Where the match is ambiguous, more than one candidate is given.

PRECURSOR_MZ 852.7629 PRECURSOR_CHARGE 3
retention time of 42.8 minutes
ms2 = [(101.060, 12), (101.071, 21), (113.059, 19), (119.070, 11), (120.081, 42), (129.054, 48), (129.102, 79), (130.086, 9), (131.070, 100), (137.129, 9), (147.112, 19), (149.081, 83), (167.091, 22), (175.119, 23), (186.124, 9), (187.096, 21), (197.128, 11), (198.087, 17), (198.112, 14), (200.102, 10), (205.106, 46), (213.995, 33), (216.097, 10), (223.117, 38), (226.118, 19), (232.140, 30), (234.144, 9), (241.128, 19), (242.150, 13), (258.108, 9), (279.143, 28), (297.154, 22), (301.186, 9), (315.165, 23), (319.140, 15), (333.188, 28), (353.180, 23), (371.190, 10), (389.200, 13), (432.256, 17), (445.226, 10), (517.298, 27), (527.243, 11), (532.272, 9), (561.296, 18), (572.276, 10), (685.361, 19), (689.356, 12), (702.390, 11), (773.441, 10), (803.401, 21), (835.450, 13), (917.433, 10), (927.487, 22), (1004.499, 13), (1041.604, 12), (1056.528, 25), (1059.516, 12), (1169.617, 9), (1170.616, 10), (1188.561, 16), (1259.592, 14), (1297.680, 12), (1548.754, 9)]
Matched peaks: 101.07 Imm-Q, 175.12 y(1), 232.14 y(2), 241.13 b(2)-NH3, 333.19 y(3), 353.18 internal-ELQ-H2O, 371.19 internal-ELQ, 432.26 y(4), 561.30 y(5), 572.28 b(5), 685.36 b(6), 689.36 y(6), 803.40 y(7), 927.49 b(7), 1056.53 b(8), 1059.52 y(9), 1169.62 b(9), 1170.62 b(9) M+1, 1188.56 y(10), 1259.59 y(11), 1297.68 b(10)
Matches:
- RTQGELK[+114.0429]ELQAEQQNQEVTGR, 90%
Elemental formula: C103H174N36O40; Theoretical neutral mass: 2555.2688 Da; Precursor error: -0.8 ppm; Neutral mass: 2555.267 Da; Order taken from the database: R1-E5

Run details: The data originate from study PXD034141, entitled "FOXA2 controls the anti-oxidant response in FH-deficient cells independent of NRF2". Organism: Mus musculus. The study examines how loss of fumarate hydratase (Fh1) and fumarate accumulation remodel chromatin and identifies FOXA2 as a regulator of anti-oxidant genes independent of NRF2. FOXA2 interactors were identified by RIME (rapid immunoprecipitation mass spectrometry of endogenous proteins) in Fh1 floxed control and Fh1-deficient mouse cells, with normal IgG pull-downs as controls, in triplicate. For digestion, trypsin was used. The measurements used Q Exactive HF as the mass spectrometer and HCD for fragmentation.